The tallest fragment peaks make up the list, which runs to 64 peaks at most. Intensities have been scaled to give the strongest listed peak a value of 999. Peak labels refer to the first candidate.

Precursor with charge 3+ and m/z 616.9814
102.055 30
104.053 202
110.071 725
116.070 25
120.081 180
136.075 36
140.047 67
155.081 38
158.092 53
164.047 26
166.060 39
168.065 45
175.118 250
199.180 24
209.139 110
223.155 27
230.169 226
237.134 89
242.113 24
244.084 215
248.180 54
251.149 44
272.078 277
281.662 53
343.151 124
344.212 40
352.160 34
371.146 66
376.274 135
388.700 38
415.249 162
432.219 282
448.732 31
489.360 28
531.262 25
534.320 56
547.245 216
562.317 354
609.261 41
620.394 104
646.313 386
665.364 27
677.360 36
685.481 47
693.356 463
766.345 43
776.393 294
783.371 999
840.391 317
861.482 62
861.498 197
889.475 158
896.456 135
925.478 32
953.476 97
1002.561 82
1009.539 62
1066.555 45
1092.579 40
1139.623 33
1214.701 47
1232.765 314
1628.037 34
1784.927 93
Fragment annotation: 175.118: y1 | 432.219: y3 | 547.245: y4 | 646.313: y5 | 783.371: y6 | 896.456: y7 | 448.732: y7++ | 1009.539: y8 | 344.212: b1 | 415.249: b2 | 562.317: b3 | 693.356: b4 | 840.391: b5 | 953.476: b6 | 1066.555: b7 | 158.092: y1-NH3 | 766.345: y6-NH3 | 1092.579: y9-CH4SO | 776.393: b5-CH4SO | 889.475: b6-CH4SO | 1002.561: b7-CH4SO | 1139.623: b8-CH4SO | 534.320: a3 | 665.364: a4 | 925.478: a6 | 209.139: internal HV-CO | 223.155: internal IH-CO | 237.134: internal HV | 251.149: internal IH | 352.160: internal HVD | 102.055: imm E | 104.053: imm M | 110.071: imm H | 120.081: imm F | 230.169: tag ion
Best match: [+229.1629]-NAFMM[+15.9949]LIHVDQER (firm)
PTMs: a TMT 6/10/11-plex tag on the N-terminus and oxidation on M5
Formula: C77[13C]4H130N21[15N]O23S2
Calculated monoisotopic mass: 1847.9225 Da
Precursor mass error: -0.1 ppm
Matched intensity: 73%
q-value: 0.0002
From protein: Coatomer subunit beta (NEMVEDRAFT_v1g124098, A7SMS0)
Location: 193-205
Measured neutral mass: 1847.922 Da
Order not fixed by the main ion series: Q11-E12

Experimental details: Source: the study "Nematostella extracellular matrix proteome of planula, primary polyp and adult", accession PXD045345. The material is from Nematostella vectensis. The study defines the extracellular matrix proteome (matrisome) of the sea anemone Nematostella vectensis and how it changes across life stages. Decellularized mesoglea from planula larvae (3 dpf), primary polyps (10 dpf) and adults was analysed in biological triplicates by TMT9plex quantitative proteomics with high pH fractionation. Mesoglea decellularized with N-lauryl-sarcosinate and water washes; proteins solubilized in 1 M DTT at 90 °C, TCA precipitated, SP3 trypsin digestion, TMT10plex labelling pooled as TMT9plex, offline high pH RP fractionation, LC-MS/MS on Q Exactive. Sample details: material: decellularized mesoglea (extracellular matrix). Cleaved with trypsin. Which instrument? Q Exactive.